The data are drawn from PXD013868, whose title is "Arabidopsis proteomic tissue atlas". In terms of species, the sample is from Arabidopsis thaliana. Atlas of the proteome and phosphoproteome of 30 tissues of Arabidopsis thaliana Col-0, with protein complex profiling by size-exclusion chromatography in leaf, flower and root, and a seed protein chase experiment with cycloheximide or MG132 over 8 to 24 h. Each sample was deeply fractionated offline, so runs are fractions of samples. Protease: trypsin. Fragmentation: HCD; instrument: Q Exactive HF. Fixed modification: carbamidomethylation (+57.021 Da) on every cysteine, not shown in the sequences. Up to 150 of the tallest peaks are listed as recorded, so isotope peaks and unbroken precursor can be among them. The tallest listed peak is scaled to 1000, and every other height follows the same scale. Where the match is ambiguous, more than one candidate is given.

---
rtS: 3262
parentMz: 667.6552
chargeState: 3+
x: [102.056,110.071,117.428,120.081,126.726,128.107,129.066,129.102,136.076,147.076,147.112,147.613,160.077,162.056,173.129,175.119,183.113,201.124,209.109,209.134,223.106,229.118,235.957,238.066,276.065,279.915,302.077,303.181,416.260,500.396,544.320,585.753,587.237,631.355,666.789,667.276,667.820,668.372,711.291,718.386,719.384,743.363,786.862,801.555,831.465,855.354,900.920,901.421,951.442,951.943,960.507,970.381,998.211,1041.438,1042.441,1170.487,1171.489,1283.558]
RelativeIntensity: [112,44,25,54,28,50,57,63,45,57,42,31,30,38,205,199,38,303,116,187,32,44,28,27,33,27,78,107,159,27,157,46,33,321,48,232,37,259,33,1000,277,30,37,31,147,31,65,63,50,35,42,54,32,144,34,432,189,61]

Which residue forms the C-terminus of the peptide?
Arginine, written R.

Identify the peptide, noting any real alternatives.
VTDLSHDGSEEISSQIQR [99%]

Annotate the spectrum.
718.386 y6
1170.487 b11
631.355 y5
201.124 b2
719.384 y6 isotope
173.129 a2
175.119 y1
1171.489 b11 isotope
416.260 y3
544.320 y4
831.465 y7
1041.438 b10
102.056 E immonium
303.181 y2
900.920 y16^2
901.421 y16^2 isotope
1283.558 b12
951.442 y17^2
585.753 b11^2
110.071 H immonium
229.118 internal DL
960.507 y8
183.113 b2-H2O
786.862 y14^2
951.943 y17^2 isotope
1042.441 b10 isotope